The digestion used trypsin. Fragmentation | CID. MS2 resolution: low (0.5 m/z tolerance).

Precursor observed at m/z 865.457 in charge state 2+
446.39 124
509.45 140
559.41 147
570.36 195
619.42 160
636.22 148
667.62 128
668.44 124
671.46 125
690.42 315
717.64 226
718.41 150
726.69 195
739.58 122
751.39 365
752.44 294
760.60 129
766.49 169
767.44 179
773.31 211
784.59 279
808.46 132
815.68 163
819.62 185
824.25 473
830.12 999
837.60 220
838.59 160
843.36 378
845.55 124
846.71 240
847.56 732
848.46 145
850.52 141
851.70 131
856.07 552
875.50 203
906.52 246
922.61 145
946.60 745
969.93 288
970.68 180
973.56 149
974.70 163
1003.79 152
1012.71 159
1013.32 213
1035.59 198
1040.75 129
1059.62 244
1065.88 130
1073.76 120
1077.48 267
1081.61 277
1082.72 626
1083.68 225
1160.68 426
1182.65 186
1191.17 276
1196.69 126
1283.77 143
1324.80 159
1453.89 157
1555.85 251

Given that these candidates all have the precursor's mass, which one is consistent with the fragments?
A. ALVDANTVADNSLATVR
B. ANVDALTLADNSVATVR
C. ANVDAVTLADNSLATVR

C

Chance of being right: 99%
Fragment annotation: 446.39 y(4), 559.41 y(5), 570.36 b(6), 671.46 b(7), 760.60 y(7), 766.49 b(8)-H2O, 767.44 b(8)-NH3, 784.59 b(8), 830.12 y(16)(2+), 856.07 p-H2O(2+), 875.50 y(8), 946.60 y(9), 970.68 b(10), 1059.62 y(10), 1160.68 y(11), 1555.85 b(16)